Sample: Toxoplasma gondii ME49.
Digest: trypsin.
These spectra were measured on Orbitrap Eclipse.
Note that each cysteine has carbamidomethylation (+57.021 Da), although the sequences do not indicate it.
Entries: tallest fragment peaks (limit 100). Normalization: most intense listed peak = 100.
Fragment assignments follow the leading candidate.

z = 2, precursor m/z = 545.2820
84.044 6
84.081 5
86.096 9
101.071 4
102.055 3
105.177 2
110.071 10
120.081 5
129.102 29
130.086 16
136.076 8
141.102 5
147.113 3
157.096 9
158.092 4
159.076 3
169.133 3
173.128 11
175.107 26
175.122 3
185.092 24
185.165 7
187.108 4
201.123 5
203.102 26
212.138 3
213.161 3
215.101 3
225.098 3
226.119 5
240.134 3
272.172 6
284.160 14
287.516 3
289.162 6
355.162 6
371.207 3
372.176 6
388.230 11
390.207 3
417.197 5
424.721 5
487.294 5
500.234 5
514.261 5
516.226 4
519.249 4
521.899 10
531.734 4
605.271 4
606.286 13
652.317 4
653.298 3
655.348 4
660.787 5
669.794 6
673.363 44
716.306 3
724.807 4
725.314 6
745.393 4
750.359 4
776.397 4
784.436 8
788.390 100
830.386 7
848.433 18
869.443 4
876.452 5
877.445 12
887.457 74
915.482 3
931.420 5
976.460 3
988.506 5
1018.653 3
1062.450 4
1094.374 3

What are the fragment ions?
84.04: imm E-H2O | 102.06: imm E | 129.10: int(GV-CO) | 157.10: int(GV) | 158.09: y1-NH3 | 173.13: int(TV-CO) | 175.11: a2 | 175.12: y1 | 185.09: b2-H2O | 187.11: int(VD-CO) | 201.12: int(TV) | 203.10: b2 | 215.10: int(VD) | 284.16: b3-H2O | 289.16: y2 | 371.21: y3-NH3 | 388.23: y3 | 417.20: b4 | 487.29: y4 | 655.35: y6-H2O | 673.36: y6 | 788.39: y7 | 869.44: y8-H2O | 887.46: y8 | 988.51: y9

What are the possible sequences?
1) TTVDEGVVNR, near certain